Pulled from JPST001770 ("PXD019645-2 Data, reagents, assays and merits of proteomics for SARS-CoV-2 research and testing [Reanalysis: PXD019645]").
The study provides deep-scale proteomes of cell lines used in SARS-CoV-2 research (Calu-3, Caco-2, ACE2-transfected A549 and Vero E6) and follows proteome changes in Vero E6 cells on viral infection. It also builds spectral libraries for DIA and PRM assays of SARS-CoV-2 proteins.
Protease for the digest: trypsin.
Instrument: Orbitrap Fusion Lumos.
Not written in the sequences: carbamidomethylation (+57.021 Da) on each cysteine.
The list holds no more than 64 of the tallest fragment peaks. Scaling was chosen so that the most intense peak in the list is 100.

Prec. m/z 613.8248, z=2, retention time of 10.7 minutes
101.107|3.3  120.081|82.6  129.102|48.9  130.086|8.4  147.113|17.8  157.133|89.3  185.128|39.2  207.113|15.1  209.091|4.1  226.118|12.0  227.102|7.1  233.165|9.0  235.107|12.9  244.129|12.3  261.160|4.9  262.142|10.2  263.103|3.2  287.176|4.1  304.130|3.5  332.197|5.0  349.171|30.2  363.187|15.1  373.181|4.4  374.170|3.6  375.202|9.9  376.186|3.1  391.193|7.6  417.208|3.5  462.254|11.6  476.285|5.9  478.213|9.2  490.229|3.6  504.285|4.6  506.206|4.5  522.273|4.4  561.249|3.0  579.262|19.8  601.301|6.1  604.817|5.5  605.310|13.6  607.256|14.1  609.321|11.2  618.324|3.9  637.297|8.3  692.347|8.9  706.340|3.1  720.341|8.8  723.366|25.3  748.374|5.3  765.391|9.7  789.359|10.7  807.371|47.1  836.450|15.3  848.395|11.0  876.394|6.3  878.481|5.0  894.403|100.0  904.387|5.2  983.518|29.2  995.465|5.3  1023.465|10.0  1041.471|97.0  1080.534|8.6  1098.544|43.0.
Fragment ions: {"y1": 147.113, "y2": 262.142, "y3": 349.171, "y4": 462.254, "y5": 609.321, "y6": 723.366, "y7": 836.450, "y8": 983.518, "y9": 1098.544, "b2": 244.129, "b3": 391.193, "b4": 504.285, "b5": 618.324, "b6": 765.391, "b7": 878.481, "b9": 1080.534, "y1-18": 129.102, "y1-17": 130.086, "y6-17": 706.340, "b2-18": 226.118, "b2-17": 227.102, "b3-17": 374.170, "b5-17": 601.301, "a1": 101.107, "a4": 476.285, "prec-18^2+": 604.817, "prec-17^2+": 605.310, "internal FIN": 375.202, "internal DFI": 376.186, "internal DFIN": 490.229, "internal FINF": 522.273, "imm. F": 120.081}
Call: KDFINFISDK
Estimated confidence: 99%
Other candidates: nothing close
Molecular formula: C57H87N13O17
Backbone bonds with an ion: 9 of 9
Measured neutral mass: 1225.635 Da
Residues the ladder does not order: none